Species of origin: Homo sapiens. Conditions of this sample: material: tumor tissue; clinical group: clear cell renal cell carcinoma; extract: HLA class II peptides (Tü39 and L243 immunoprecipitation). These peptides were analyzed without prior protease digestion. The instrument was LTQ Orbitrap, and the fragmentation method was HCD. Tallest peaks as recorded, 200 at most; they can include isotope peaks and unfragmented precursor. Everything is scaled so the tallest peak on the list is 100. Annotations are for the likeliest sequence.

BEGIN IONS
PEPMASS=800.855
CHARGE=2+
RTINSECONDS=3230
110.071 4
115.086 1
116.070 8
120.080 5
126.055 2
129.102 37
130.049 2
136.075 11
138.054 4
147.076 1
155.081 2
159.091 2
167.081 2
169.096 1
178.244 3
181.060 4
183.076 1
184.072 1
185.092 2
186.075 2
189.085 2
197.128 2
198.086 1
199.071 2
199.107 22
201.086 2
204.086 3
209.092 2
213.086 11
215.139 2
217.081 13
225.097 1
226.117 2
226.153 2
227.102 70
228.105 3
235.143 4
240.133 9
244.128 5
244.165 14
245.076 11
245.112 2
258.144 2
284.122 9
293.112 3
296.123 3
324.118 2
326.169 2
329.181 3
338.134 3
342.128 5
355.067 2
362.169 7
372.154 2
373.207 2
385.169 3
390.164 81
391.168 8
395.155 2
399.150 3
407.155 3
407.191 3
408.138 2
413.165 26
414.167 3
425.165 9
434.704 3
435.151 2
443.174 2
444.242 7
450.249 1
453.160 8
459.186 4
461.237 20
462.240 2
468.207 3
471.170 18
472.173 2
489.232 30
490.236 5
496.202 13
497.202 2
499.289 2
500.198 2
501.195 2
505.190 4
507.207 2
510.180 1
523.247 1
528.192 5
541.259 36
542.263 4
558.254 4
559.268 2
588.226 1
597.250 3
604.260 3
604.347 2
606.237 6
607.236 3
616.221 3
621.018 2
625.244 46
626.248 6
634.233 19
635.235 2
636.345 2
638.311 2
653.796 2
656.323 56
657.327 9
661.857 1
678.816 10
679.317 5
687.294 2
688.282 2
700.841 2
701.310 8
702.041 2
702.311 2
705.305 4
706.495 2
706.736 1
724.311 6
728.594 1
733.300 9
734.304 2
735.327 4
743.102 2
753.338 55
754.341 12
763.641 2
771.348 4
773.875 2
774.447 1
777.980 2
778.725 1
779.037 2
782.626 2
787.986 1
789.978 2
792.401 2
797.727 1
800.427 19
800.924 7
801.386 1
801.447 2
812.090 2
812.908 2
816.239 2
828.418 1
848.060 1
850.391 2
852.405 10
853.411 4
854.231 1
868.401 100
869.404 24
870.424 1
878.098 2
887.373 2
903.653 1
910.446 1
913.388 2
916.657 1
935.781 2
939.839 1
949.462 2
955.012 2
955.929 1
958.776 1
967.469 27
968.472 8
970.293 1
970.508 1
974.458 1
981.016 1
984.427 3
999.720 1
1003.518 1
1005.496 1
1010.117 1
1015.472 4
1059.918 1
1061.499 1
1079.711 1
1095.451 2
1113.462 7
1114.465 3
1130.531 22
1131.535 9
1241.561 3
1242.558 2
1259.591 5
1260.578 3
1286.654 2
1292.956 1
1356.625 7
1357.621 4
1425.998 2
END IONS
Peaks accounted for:
116.070 y1
244.165 y2
373.207 y3
444.242 y4
559.268 y5
656.323 y6
771.348 y7
868.401 y8
434.704 y8++
967.469 y9
1130.531 y10
1356.625 y12
678.816 y12++
245.076 b2
342.128 b3
471.170 b4
634.233 b5
733.300 b6
226.153 y2-H2O
541.259 y5-H2O
638.311 y6-H2O
753.338 y7-H2O
850.391 y8-H2O
949.462 y9-H2O
1241.561 y11-H2O
324.118 b3-H2O
453.160 b4-H2O
616.221 b5-H2O
217.081 a2
443.174 a4
606.237 a5
705.305 a6
183.076 AE-H2O internal
185.092 PD-CO internal
197.128 VP internal
199.107 EP-CO internal
201.086 AE internal
209.092 EP-H2O internal
213.086 PD internal
227.102 EP internal
240.133 EK-H2O internal
258.144 EK internal
284.122 PDA internal
293.112 EY internal
329.181 AEK internal
372.154 PEY-H2O internal
390.164 PEY internal
399.150 DPDA internal
413.165 PDAE internal
425.165 PDPD internal
489.232 PEYV internal
496.202 PDPDA internal
625.244 PDPDAE internal
701.310 PEYVPD internal
136.075 immonium Y
228.105 EP internal M+1
391.168 PEY internal M+1
414.167 PDAE internal M+1
472.173 b4 M+1
490.236 PEYV internal M+1
497.202 PDPDA internal M+1
542.263 y5-H2O M+1
607.236 a5 M+1
626.248 PDPDAE internal M+1
635.235 b5 M+1
657.327 y6 M+1
679.317 y12++ M+1
702.311 PEYVPD internal M+1
734.304 b6 M+1
754.341 y7-H2O M+1
869.404 y8 M+1
968.472 y9 M+1
1131.535 y10 M+1
1242.558 y11-H2O M+1
1357.621 y12 M+1
Plausible peptides:
* DEPEYVPDPDAEKP	99%
Formula: C70H101N15O28; Theoretical neutral mass: 1599.6940 Da; Explained intensity: 73%; Bond coverage: 12 of 13; Protein match: Calnexin (CANX, P27824); Location: 326-339; Measured neutral mass: 1599.695 Da; Stretches of unproven order: D1-E2